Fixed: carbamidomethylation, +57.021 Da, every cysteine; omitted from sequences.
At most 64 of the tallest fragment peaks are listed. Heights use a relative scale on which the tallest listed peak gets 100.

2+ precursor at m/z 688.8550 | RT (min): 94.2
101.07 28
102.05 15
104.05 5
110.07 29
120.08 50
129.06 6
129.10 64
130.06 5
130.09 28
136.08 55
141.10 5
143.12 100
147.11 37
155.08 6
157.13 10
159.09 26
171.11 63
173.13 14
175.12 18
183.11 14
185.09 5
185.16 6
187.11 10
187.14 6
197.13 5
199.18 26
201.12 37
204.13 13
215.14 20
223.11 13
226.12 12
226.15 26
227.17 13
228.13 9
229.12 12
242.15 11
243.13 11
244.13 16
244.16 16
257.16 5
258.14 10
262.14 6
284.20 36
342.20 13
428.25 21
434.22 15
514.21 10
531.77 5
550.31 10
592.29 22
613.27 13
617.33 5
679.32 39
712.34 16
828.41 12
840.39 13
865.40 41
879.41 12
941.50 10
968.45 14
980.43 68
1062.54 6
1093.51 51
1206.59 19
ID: AVILDWSGTTADK
Reliability: high, 99%
Modified residues: none
Molecular formula: C61H97N15O21
Error: -2.1 ppm
Bonds covered: 9 of 12
Protein's organism: Mytilus edulis
Neutral mass: 1375.695 Da
Order taken from the database: A1-V2, G8-T9, T10-A11
Identified fragments:
a2+ 143.12
y9+ 980.43
y1-H2O+ 129.10
b2+ 171.11
y10+ 1093.51
y8+ 865.40
y7+ 679.32
y1+ 147.11
int LD-CO 201.12
b3+ 284.20
y1-NH3+ 130.09
int IL-CO 199.18
imm W 159.09
y6+ 592.29
y11+ 1206.59
y2-H2O+ 244.13
y4+ 434.22
int IL 227.17
int ILD 342.20
int LD 229.12
y2+ 262.14

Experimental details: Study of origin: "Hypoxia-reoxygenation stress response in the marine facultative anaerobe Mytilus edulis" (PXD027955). The sample under study is from Mytilus edulis. Conditions of this sample: material: digestive gland mitochondria; extract: phosphoprotein enrichment; treatment: hypoxia-reoxygenation (10 min anoxia, 15 min reoxygenation). Enzyme used for proteolysis: trypsin. Spectrometer: Q Exactive.